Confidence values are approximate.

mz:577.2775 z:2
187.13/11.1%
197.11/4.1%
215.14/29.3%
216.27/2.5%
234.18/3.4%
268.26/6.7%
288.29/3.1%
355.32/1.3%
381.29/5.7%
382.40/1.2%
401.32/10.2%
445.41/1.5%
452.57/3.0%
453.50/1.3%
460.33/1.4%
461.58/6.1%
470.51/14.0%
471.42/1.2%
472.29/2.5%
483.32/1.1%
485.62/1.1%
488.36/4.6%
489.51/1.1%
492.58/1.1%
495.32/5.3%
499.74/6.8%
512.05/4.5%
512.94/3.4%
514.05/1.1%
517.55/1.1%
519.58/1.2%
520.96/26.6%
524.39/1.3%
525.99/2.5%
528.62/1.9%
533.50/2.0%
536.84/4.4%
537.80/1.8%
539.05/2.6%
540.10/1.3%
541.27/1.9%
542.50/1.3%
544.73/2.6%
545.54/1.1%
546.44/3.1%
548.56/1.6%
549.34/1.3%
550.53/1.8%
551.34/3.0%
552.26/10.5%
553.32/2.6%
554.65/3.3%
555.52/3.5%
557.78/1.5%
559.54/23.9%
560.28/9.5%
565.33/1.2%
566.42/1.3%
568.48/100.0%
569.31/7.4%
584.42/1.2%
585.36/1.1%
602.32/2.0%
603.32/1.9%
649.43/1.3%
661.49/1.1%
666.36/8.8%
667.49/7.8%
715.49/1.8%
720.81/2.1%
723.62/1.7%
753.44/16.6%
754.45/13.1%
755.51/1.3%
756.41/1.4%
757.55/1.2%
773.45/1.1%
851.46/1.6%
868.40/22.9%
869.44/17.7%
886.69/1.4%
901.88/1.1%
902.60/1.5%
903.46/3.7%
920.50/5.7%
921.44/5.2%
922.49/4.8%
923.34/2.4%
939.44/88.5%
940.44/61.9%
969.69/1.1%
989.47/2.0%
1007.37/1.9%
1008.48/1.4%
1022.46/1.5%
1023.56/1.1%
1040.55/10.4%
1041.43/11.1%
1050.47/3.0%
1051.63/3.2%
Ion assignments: 234.18: y2, 381.29: y3, 495.32: y4, 552.26: y5, 666.36: y6, 753.44: y7, 868.40: y8, 939.44: y9, 470.51: y9++, 1040.55: y10, 520.96: y10++, 215.14: b2, 401.32: b4, 488.36: b5, 602.32: b6, 920.50: b9, 197.11: b2-H2O, 268.26: b3-H2O, 903.46: b9-NH3, 187.13: a2, 568.48: precursor-H2O++, 382.40: y3 13C, 489.51: b5 13C, 553.32: y5 13C, 940.44: y9 13C
Candidates:
1) ITADSNGNFSK (very strong, 99%)
Formula: C48H76N14O19 | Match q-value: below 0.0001 | Neutral mass: 1152.540 Da

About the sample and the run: Species listed for the study: Bathymodiolus thermophilus and Bathymodiolus azoricus. The sample: material: gill tissue. Enzyme: trypsin. MS2 resolution: low (0.5 m/z tolerance).